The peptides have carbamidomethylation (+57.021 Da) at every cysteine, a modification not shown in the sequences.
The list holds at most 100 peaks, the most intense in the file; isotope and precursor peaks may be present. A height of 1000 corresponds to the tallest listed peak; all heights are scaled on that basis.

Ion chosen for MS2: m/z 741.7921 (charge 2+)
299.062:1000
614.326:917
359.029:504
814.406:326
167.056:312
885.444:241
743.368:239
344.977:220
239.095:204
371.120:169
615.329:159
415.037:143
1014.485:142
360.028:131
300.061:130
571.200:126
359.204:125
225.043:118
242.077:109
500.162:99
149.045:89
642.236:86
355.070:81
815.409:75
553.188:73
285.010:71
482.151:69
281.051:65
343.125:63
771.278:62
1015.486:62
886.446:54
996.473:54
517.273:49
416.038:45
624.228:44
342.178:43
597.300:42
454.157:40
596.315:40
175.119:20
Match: DS(ph)GEEAAEPSAPSR, 0.99
Mods: phosphorylation on S2
Chemical formula: C55H88N17O29P
Mass error: +1.7 ppm
Taxon: Homo sapiens
What each peak is:
175.119 → y1
242.077 → b3-H3PO4
342.178 → y3-NH3
359.204 → y3
371.120 → b4-H3PO4
500.162 → b5-H3PO4
517.273 → y5
571.200 → b6-H3PO4
596.315 → y6-H2O
597.300 → y6-NH3
614.326 → y6
615.329 → y6 iso1
642.236 → b7-H3PO4
771.278 → b8-H3PO4
814.406 → y8
815.409 → y8 iso1
885.444 → y9
886.446 → y9 iso1
996.473 → y10-H2O
1014.485 → y10
1015.486 → y10 iso1

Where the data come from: The sample was taken from Homo sapiens. Sample details: strain: U2OS; material: cells; genotype: stable HA-RelA expression; treatment: etoposide; dose: 50 µM; time: 30 min; medium: DMEM with 10% FBS; extract: anti-HA RelA immunoprecipitation, TiO2 phosphopeptide enrichment. The digestion used trypsin. The instrument in this experiment was Q Exactive HF; ions were fragmented by HCD.